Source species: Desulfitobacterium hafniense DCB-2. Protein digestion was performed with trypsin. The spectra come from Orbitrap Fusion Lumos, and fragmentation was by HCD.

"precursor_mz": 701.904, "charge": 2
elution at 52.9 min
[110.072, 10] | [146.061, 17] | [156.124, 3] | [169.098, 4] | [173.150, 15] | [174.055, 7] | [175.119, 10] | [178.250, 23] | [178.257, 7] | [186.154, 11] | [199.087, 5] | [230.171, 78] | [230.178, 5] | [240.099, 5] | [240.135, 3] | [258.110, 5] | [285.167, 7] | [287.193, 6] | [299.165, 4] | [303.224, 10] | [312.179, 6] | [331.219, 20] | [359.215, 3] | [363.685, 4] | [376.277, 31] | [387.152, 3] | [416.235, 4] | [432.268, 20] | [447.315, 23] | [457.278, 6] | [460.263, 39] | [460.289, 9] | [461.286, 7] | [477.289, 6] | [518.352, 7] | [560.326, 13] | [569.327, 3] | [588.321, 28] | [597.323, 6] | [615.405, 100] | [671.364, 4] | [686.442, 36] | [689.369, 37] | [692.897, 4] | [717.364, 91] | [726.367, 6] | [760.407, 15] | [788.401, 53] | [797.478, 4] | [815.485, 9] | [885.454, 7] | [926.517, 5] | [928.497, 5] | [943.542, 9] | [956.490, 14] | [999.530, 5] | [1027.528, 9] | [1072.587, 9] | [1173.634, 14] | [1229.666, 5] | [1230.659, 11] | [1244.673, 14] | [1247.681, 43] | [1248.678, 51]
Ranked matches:
1. (+229.16)-TEQQ(+0.98)APAAK(+229.16), 0.99
Modifications: a TMT 6/10/11-plex tag on the N-terminus, deamidation on Q4 and a TMT 6/10/11-plex tag on K9
Chemical formula: C55[13C]8H105N13[15N]2O20
Calculated monoisotopic mass: 1401.7869 Da
Share of listed intensity explained: 68%
Bonds covered: 8 of 8
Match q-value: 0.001
Source protein: Uncharacterized protein (Dhaf_0246, B8G0P5)
Residues: 5-13
Protein's organism: Desulfitobacterium hafniense
Measured neutral mass: 1401.793 Da
Order not fixed by the main ion series: none
Matched peaks:
y4: 615.405
b4: 717.364
cleaved tag: 230.171
b5: 788.401
b2: 460.263
a4: 689.369
y5: 686.442
y1: 376.277
b3: 588.321
y2: 447.315
a2: 432.268
b1: 331.219
a5: 760.407
b7: 956.490
a3: 560.326
a1: 303.224
y7: 943.542
b8: 1027.528
y8: 1072.587
y6: 815.485
b6: 885.454
y3: 518.352
int EQ-H2O: 240.099
y7-NH3: 926.517
a8: 999.530
int EQ: 258.110
a7: 928.497
int AP: 169.098
precursor-H2O²⁺: 692.897
int EQQ(+0.98): 387.152
int APA: 240.135